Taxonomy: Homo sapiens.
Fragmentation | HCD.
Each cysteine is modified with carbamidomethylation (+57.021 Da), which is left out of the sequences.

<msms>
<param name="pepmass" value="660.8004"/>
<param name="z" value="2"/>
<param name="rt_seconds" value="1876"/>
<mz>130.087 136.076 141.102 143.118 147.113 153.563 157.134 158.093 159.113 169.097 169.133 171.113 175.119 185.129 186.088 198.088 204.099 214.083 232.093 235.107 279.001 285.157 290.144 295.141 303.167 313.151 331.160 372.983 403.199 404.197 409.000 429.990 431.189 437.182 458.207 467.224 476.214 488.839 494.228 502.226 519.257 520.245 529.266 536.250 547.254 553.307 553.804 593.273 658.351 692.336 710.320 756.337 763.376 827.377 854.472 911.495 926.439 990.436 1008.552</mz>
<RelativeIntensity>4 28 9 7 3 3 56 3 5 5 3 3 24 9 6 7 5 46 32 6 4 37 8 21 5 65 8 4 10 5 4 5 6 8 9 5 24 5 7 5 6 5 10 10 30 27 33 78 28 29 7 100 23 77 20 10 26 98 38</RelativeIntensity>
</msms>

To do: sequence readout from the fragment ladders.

Precursor record: m/z 660.8004 | charge 2+ | neutral mass 1319.586 Da.

Reading from the C-terminal end, the y series starts at water plus a proton (19.018):
y1 175.119: +156.101 = R
y2 290.144: +115.025 = D
y3 437.182: +147.038 = M(+15.99)
y4 536.250: +99.068 = V
y5 593.273: +57.023 = G
y6 756.337: +163.064 = Y
y7 827.377: +71.040 = A
y8 990.436: +163.059 = Y
Gap between the last y ion and the whole peptide (MH+): 330.16 = unidentified residues

b series, read from the N-terminus, starting from a proton (1.007):
b(n) 232.093: +231.086 = possibly A + C(+57.02) (order not shown)
b(n) 331.160: +99.067 = V
b(n) 494.228: +163.068 = Y

Sequence with mass gaps: [231.086 Da]VYAYGVM(ox)DR.

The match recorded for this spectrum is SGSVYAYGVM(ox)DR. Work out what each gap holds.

231.086 Da is SGS, whose residues add up to 231.086.
Peptide mass: 1319.582 Da (calculated).

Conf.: firm
Ion assignments: {"immonium Y": 136.076, "y1-NH3": 158.093, "y1": 175.119, "a3": 204.099, "b3-H2O": 214.083, "b3": 232.093, "internal YA": 235.107, "y2": 290.144, "a4": 303.167, "b4-H2O": 313.151, "b4": 331.160, "y3": 437.182, "b5-H2O": 476.214, "b5": 494.228, "y4": 536.250, "b6-H2O": 547.254, "y5": 593.273, "y6-CH4SO": 692.336, "b7-H2O": 710.320, "y6": 756.337, "y7-CH4SO": 763.376, "y7": 827.377, "y8-CH4SO": 926.439, "y8": 990.436}